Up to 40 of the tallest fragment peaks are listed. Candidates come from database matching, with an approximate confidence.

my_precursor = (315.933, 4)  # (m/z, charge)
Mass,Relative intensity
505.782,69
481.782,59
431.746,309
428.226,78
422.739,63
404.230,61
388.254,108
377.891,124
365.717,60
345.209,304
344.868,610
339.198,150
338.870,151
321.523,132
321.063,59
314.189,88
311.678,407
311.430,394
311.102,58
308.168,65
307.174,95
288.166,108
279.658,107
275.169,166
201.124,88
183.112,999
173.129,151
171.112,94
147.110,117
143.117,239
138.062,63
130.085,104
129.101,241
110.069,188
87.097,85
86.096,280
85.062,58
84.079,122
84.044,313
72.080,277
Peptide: EVAVHLHSLGAK, probability 90%
Modifications: none
Theoretical neutral mass: 1259.6986 Da
Explained intensity: 62%
Backbone bonds with an ion: 6 of 11
Source protein: fructose-bisphosphate aldolase (L484_022958, W9RFS1)
Residues: 25-36
Residues the ladder does not order: A3-V4, H5-S8, G10-A11
Interpreted peaks:
- y1, 147.110
- y3, 275.169
- y4, 388.254
- y8^2+, 431.746
- y8^3+, 288.166
- y10^3+, 344.868
- y11^3+, 377.891
- y1-H2O, 129.101
- y1-NH3, 130.085
- y8-H2O^2+, 422.739
- b8-H2O^2+, 428.226
- a2, 201.124
- precursor-H2O^4+, 311.430
- int. VA-CO, 143.117
- int. VA, 171.112
- int. AVH, 308.168
- Imm-V, 72.080
- Imm-E-H2O, 84.044
- Imm-K-NH3, 84.079
- Imm-L/I, 86.096
- Imm-H, 110.069
- precursor-H2O^4+ isotope, 311.678

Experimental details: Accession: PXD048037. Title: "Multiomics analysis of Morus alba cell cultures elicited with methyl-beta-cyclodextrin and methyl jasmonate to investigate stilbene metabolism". Sampled organism(s): Morus alba. Recorded for this sample: material: suspension culture cells; extract: total protein, phenol extraction, tryptic digest. The protein sample was treated with trypsin for digestion. Acquisition: CID on 6550 iFunnel Q-TOF LC/MS.